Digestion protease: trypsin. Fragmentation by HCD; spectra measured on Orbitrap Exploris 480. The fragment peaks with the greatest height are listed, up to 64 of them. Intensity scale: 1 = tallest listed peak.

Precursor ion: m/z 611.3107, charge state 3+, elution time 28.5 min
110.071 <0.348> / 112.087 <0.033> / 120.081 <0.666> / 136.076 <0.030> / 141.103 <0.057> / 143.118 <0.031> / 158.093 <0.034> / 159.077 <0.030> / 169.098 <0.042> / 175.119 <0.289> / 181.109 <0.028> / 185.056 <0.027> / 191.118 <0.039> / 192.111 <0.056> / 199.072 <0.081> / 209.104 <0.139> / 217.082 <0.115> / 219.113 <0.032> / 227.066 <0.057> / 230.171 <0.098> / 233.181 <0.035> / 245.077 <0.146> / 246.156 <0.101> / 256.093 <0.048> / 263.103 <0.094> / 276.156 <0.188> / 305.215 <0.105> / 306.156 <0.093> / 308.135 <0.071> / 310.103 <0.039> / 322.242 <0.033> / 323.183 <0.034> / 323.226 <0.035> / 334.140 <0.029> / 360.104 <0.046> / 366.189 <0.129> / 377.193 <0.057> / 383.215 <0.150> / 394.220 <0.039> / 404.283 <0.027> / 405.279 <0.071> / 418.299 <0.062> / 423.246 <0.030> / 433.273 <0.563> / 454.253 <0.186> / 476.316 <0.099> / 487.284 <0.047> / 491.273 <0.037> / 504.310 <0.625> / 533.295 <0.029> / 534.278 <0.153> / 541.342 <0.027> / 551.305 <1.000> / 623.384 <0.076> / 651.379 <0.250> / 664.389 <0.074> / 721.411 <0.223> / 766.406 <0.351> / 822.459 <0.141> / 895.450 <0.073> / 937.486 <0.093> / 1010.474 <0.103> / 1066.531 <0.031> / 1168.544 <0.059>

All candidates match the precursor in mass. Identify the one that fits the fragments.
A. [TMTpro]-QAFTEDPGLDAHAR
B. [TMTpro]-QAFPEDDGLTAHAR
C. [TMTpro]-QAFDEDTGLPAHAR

Candidate C, [TMTpro]-QAFDEDTGLPAHAR. For the b and y ions, the match counts are 8 for A, 8 for B and 19 for C.

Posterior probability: 99%
Peaks accounted for:
110.071: H immonium
112.087: R-NH3 immonium
120.081: F immonium
141.103: PA-CO internal
158.093: y1-NH3
159.077: TG internal
169.098: PA internal
175.119: y1
181.109: AH-CO internal
191.118: AF-CO internal
192.111: y3++
199.072: DT-H2O internal
209.104: AH internal
217.082: DT internal
219.113: AF internal
227.066: DE-H2O internal
245.077: DE internal
246.156: y2
263.103: FD internal
276.156: y5++
305.215: cleaved tag
306.156: PAH internal
334.140: AFD internal
360.104: DED internal
366.189: y3-NH3
377.193: PAHA internal
383.215: y3
405.279: a1
433.273: b1
454.253: y4
476.316: a2
487.284: b2-NH3
504.310: b2
534.278: y5-NH3
551.305: y5
623.384: a3
651.379: b3
664.389: y6
721.411: y7
766.406: b4
822.459: y8
895.450: b5
937.486: y9
1010.474: b6
1066.531: y10
1168.544: b8